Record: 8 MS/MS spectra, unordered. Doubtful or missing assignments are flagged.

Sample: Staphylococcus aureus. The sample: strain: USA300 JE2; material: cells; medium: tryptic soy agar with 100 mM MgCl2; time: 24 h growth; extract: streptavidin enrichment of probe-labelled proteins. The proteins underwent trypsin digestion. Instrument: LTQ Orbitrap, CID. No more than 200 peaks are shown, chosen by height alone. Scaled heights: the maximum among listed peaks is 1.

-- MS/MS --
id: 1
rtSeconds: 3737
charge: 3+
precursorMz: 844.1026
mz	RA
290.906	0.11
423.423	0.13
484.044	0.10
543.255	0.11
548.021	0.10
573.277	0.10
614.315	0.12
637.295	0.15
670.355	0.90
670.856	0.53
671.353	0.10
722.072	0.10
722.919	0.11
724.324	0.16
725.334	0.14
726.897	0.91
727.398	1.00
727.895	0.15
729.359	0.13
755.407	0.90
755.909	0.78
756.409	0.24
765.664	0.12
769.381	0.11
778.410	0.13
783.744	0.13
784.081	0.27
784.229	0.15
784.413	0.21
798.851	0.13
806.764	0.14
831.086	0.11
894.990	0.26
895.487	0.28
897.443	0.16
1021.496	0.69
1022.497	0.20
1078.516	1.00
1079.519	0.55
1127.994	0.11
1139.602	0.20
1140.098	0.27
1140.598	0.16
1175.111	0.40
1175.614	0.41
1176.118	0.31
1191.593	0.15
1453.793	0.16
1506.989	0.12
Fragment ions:
y5 637.295
y6 724.324
y9 1021.496
y10 1078.516
y11 1191.593
b12(2+) 670.355
b13(2+) 726.897
b14(2+) 755.407
b21(2+) 1139.602
b22(2+) 1175.111
b17-18(2+) 894.990
b12(2+) iso1 670.856
b12(2+) iso2 671.353
y6 iso1 725.334
b13(2+) iso1 727.398
b13(2+) iso2 727.895
b14(2+) iso1 755.909
b14(2+) iso2 756.409
b17-18(2+) iso1 895.487
y9 iso1 1022.497
y10 iso1 1079.519
b21(2+) iso1 1140.098
b21(2+) iso2 1140.598
b22(2+) iso1 1175.614
b22(2+) iso2 1176.118
Best match: DATGYINHLLQLIGPSISQQQAY (confidence 0.90)
Elemental formula: C113H176N30O36; Bonds covered: 7 of 22; From protein: Transcriptional regulator CtsR (ctsR, Q99W81); Location: 77-99

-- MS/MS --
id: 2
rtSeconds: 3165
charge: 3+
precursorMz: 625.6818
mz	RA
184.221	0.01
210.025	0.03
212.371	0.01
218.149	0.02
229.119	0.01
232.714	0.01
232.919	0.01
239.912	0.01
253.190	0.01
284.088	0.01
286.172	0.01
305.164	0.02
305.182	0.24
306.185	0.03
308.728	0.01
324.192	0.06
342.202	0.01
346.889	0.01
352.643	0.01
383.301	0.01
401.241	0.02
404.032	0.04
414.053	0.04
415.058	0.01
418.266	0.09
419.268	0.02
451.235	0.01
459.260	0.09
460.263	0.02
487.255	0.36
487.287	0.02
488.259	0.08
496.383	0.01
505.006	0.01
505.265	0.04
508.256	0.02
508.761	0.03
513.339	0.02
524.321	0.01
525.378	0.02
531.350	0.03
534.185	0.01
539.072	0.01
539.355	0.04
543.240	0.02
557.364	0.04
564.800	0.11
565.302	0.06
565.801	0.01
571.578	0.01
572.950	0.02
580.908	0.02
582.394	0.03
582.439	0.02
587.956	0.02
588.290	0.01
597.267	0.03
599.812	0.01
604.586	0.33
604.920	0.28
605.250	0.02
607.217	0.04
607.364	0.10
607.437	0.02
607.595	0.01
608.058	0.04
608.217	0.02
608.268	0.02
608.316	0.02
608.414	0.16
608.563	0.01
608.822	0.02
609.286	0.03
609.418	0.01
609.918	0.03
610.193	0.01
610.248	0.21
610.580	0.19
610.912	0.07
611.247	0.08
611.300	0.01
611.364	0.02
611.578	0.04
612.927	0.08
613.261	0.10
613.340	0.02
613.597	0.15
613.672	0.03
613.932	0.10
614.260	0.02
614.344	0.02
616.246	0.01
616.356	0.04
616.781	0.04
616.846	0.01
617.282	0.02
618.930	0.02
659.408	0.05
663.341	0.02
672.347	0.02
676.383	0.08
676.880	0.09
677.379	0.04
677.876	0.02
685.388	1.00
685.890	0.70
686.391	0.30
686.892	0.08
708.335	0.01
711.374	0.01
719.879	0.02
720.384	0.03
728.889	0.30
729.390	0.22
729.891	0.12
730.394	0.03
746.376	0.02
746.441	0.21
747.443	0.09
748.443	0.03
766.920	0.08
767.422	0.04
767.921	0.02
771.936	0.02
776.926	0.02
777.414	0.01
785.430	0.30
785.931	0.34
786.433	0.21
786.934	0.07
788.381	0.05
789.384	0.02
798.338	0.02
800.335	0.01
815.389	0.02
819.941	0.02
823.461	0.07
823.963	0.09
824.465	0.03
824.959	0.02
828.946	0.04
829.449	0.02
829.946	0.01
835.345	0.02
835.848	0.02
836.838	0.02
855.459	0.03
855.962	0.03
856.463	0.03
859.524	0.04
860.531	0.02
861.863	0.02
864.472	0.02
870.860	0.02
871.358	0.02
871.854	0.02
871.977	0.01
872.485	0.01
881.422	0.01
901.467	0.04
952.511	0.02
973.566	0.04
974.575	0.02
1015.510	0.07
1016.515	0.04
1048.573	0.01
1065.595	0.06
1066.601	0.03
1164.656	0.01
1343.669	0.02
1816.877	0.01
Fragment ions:
y2 218.149
y3 305.182
y4 418.266
y5 531.350
y6 659.408
y7 746.441
y8 859.524
y9 973.566
y9(2+) 487.287
y13(2+) 685.388
y14(2+) 766.920
y15(2+) 823.461
b2 229.119
b3 342.202
b4 505.265
b7 788.381
b8 901.467
b9 1015.510
y4-17 401.241
y5-18 513.339
y13-18(2+) 676.383
y13-17(2+) 676.880
b3-18 324.192
b4-18 487.255
y3 iso1 306.185
y4 iso1 419.268
b4-18 iso1 488.259
y13-17(2+) iso1 677.379
y13-17(2+) iso2 677.876
y13(2+) iso1 685.890
y13(2+) iso2 686.391
y13(2+) iso3 686.892
y7 iso1 747.443
y7 iso2 748.443
y14(2+) iso1 767.422
y14(2+) iso2 767.921
b7 iso1 789.384
y15(2+) iso1 823.963
y15(2+) iso2 824.465
y8 iso1 860.531
y9 iso1 974.575
b9 iso1 1016.515
Best match: EVLYPDALNLSQLLSAK via the M+1 peak (confidence 0.99)
Elemental formula: C85H140N20O27; Bonds covered: 12 of 16

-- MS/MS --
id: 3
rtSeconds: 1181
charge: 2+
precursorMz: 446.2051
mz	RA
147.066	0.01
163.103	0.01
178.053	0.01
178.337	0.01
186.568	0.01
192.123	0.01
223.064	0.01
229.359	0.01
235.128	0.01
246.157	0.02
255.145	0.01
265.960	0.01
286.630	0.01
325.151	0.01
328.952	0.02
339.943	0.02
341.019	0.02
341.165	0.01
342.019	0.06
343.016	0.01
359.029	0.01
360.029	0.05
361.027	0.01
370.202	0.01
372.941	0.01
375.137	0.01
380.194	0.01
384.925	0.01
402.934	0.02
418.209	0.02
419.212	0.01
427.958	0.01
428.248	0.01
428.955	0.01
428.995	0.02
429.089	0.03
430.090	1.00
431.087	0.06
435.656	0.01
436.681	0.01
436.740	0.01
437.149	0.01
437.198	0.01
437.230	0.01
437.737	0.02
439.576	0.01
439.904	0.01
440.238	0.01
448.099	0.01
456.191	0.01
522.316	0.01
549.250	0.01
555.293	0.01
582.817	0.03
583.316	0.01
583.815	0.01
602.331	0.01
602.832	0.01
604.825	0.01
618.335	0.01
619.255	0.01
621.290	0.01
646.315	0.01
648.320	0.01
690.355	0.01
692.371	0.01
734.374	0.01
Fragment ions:
y2 255.145
y3 418.209
y4 549.250
y5 648.320
b3-18 325.151
b4-18 456.191
b5-18 619.255
p-18(2+) 437.198
y3 iso1 419.212
Best match: ENVMYVH (confidence 0.70)

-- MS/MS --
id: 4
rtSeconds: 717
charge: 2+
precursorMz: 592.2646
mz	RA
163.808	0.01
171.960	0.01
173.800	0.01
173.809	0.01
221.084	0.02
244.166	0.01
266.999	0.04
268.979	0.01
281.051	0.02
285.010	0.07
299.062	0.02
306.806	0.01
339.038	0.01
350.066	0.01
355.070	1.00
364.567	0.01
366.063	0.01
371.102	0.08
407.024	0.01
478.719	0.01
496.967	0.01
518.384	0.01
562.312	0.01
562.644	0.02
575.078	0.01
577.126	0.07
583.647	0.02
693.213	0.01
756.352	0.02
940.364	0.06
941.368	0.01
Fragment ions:
y2 244.166
y7 756.352
b9 940.364
b9 iso1 941.368
Best match: TPDNPANDDPK (confidence 0.45)

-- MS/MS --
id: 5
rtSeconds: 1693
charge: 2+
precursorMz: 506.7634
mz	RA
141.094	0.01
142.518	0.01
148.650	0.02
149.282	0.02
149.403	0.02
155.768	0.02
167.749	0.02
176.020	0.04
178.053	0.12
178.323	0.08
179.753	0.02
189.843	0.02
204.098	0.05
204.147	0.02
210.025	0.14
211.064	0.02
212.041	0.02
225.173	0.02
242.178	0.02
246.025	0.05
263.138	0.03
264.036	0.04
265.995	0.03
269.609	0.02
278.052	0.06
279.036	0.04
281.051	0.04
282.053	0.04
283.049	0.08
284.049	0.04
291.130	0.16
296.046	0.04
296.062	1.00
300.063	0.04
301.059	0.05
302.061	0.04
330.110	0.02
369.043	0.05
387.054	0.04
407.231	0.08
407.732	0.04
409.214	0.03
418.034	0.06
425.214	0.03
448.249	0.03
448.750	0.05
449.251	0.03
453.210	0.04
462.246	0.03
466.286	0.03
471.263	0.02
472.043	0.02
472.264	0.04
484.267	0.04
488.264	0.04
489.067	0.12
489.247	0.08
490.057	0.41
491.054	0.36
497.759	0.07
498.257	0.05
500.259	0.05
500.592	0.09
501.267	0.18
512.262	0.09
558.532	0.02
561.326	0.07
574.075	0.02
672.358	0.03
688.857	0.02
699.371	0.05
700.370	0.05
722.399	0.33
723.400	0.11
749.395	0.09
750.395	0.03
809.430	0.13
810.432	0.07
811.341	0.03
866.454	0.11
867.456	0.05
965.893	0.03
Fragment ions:
y2 204.098
y3 291.130
y5 501.267
b5 512.262
b7 722.399
b8 809.430
b9 866.454
a5 484.267
p-18(2+) 497.759
p-18(2+) iso1 498.257
b7 iso1 723.400
b8 iso1 810.432
b9 iso1 867.456
Best match: HLGGFPISGQ (confidence 0.40)

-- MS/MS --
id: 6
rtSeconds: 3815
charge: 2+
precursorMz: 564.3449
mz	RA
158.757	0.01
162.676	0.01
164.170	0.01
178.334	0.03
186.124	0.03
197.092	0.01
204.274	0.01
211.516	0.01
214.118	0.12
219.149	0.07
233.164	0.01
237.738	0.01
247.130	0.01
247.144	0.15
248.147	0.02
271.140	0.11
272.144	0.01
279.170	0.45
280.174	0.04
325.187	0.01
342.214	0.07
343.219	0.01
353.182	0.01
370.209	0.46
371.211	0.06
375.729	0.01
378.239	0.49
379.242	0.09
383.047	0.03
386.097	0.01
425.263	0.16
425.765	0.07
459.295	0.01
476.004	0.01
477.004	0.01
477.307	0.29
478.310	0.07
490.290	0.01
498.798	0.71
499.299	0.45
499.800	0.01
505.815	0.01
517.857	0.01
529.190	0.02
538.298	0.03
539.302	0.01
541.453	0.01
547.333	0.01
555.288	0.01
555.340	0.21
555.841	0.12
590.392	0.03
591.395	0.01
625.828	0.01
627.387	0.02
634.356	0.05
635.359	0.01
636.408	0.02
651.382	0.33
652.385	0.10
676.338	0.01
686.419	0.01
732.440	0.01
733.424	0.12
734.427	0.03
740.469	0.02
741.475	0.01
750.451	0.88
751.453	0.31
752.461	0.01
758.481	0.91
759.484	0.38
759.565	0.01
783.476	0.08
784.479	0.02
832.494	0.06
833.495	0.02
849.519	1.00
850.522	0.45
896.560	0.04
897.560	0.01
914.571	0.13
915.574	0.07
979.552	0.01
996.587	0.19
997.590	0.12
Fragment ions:
y2 279.170
y3 378.239
y4 477.307
y5 590.392
y7 758.481
y9 914.571
b2 214.118
b3 271.140
b4 370.209
b6 538.298
b7 651.382
b8 750.451
b9 849.519
b10 996.587
y4-18 459.295
b2-17 197.092
b4-17 353.182
b7-17 634.356
b8-18 732.440
b8-17 733.424
b9-17 832.494
b10-17 979.552
a2 186.124
a4 342.214
p-18(2+) 555.340
internal VF-28 219.149
internal VF 247.144
internal GVPA 325.187
internal PALVVF 627.387
internal VF iso1 248.147
b3 iso1 272.144
y2 iso1 280.174
a4 iso1 343.219
b4 iso1 371.211
y3 iso1 379.242
y4 iso1 478.310
b6 iso1 539.302
p-18(2+) iso1 555.841
y5 iso1 591.395
b7-17 iso1 635.359
b7 iso1 652.385
b8-17 iso1 734.427
b8 iso1 751.453
b8 iso2 752.461
y7 iso1 759.484
b9-17 iso1 833.495
b9 iso1 850.522
y9 iso1 915.574
b10 iso1 997.590
Best match: NVGVPALVVFL (confidence 0.99)
Elemental formula: C55H90N12O13; Bonds covered: 8 of 10; From protein: Elongation factor Tu (tuf, P64028); Location: 125-135

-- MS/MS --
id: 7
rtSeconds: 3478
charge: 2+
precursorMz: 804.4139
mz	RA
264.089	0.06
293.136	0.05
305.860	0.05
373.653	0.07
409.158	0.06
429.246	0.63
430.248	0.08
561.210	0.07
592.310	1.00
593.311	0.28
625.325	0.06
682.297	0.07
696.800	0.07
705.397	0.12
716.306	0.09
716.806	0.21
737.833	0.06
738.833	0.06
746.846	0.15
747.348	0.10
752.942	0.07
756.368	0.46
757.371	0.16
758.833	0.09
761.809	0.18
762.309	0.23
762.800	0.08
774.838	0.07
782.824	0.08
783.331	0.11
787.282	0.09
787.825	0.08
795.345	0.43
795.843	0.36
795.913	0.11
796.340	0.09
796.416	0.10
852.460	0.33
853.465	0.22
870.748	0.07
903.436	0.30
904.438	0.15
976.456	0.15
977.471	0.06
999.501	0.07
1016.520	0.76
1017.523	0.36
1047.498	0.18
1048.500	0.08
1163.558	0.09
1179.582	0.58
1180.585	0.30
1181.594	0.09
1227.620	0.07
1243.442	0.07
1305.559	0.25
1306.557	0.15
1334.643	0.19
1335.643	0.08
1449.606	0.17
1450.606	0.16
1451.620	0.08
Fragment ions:
y4 429.246
y5 592.310
y6 705.397
y7 852.460
y10 1227.620
b7 756.368
b8 903.436
b9 1016.520
b10 1179.582
b9-17 999.501
y4 iso1 430.248
y5 iso1 593.311
b7 iso1 757.371
y7 iso1 853.465
b8 iso1 904.438
b9 iso1 1017.523
b10 iso1 1180.585
b10 iso2 1181.594
Best match: LN[Ammonia-loss]GLNNFFIYPGQK (confidence 0.35)

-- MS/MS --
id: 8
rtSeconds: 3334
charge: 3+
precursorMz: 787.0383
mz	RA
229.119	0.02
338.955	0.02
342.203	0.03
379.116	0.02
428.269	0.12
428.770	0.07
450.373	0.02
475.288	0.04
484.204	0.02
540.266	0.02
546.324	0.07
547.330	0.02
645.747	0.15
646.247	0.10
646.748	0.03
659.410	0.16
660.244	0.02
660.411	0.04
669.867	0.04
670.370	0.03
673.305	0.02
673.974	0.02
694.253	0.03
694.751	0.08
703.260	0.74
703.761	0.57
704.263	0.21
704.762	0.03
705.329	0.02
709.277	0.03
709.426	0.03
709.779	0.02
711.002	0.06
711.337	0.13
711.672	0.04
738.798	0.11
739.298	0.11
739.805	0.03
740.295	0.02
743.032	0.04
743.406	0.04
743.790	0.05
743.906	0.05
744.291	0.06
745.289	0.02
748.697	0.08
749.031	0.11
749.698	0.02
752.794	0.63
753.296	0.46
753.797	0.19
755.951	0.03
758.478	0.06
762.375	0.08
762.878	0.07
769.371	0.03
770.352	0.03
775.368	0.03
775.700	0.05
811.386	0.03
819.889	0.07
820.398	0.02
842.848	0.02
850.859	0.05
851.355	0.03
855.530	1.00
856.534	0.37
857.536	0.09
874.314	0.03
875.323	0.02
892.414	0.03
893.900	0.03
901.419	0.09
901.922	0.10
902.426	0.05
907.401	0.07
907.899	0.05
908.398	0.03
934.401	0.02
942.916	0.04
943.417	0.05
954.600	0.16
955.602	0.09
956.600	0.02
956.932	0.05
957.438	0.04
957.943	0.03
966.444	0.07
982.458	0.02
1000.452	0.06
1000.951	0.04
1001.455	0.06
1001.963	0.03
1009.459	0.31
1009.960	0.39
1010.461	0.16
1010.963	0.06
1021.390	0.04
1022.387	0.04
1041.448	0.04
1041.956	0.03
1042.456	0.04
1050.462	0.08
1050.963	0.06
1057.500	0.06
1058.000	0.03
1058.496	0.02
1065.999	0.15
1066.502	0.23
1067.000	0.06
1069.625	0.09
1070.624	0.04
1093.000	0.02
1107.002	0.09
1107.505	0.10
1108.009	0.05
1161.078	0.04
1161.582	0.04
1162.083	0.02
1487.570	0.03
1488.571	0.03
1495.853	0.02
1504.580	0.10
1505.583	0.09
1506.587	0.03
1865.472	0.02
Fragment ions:
y5 475.288
y6 546.324
y7 659.410
y8 758.478
y9 855.530
y9(2+) 428.269
y10 954.600
y11 1069.625
y14(2+) 669.867
y15(2+) 743.406
y16(2+) 819.889
y17(2+) 901.419
y19(2+) 1009.459
y19(3+) 673.305
y20(2+) 1065.999
y20(3+) 711.002
y21(3+) 748.697
b2 229.119
b3 342.203
b7 874.314
b8 1021.390
b13 1504.580
y17-18(2+) 892.414
y18-18(2+) 956.932
y19-18(2+) 1000.452
b5-18 540.266
internal PGDDV 484.204
y9(2+) iso1 428.770
y6 iso1 547.330
y7 iso1 660.411
y14(2+) iso1 670.370
y20(3+) iso1 711.337
y20(3+) iso2 711.672
y15(2+) iso1 743.906
y21(3+) iso1 749.031
y16(2+) iso1 820.398
y9 iso1 856.534
y9 iso2 857.536
b7 iso1 875.323
y17(2+) iso1 901.922
y17(2+) iso2 902.426
y10 iso1 955.602
y10 iso2 956.600
y18-18(2+) iso1 957.438
y18-18(2+) iso2 957.943
y19-18(2+) iso1 1000.951
y19-18(2+) iso2 1001.455
y19-18(2+) iso3 1001.963
y19(2+) iso1 1009.960
y19(2+) iso2 1010.461
y19(2+) iso3 1010.963
b8 iso1 1022.387
y20(2+) iso1 1066.502
y20(2+) iso2 1067.000
y11 iso1 1070.624
b13 iso1 1505.583
b13 iso2 1506.587
Best match: DLLSEYDFPGDDVPVIAGSALK + a calcium ion in place of two protons (+37.947 Da) (site open) (confidence 0.90)
From protein: Elongation factor Tu (tuf, P64028); Location: 156-177